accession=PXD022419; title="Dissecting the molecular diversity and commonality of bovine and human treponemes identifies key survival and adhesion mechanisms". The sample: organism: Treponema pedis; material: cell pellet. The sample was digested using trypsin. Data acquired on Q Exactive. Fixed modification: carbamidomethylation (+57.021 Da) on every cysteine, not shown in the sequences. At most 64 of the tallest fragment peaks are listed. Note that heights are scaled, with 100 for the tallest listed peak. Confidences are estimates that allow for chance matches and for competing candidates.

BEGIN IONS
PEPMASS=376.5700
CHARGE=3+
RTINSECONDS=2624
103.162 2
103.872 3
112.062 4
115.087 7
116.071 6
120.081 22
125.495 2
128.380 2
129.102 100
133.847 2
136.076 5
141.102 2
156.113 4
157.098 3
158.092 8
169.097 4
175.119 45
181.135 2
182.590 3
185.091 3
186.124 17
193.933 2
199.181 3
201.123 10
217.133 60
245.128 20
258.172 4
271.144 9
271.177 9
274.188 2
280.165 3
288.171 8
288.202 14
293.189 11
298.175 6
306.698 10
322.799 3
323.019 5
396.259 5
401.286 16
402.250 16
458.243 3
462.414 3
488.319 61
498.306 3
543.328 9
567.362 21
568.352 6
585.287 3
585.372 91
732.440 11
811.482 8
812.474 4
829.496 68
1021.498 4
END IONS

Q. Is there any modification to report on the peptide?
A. None.

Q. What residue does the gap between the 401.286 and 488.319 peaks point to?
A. Here the gap is 87.033, a match for serine (S) with its residue mass of 87.032.

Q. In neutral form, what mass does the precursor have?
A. 1126.688 Da, i.e. (m/z − 1.00728) × 3.

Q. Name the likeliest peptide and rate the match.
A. LGKPFPSLIR 0.99

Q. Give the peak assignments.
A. {"120.081": "imm F", "141.102": "b3-H2O²⁺", "157.098": "internal PS-CO", "158.092": "y1-NH3", "175.119": "y1", "185.091": "internal PS", "186.124": "internal GK", "201.123": "internal SL", "217.133": "internal PF-CO", "245.128": "internal PF", "271.177": "y2-NH3", "280.165": "internal PSL-H2O", "288.202": "y2", "293.189": "y5²⁺", "298.175": "internal PSL", "396.259": "b4", "401.286": "y3", "488.319": "y4", "543.328": "b5", "567.362": "y5-H2O", "585.372": "y5", "732.440": "y6", "811.482": "y7-H2O", "829.496": "y7"}

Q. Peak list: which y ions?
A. y1, y2, y3, y4, y5, y6 and y7.

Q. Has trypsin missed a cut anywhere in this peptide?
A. There are none.

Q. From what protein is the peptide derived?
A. NAD-dependent epimerase/dehydratase domain-containing protein (TPE_1111, S5ZM07, Treponema pedis), residues 318 to 327.

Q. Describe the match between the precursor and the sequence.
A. The m/z calculates to 376.5694, so the error is +1.7 ppm.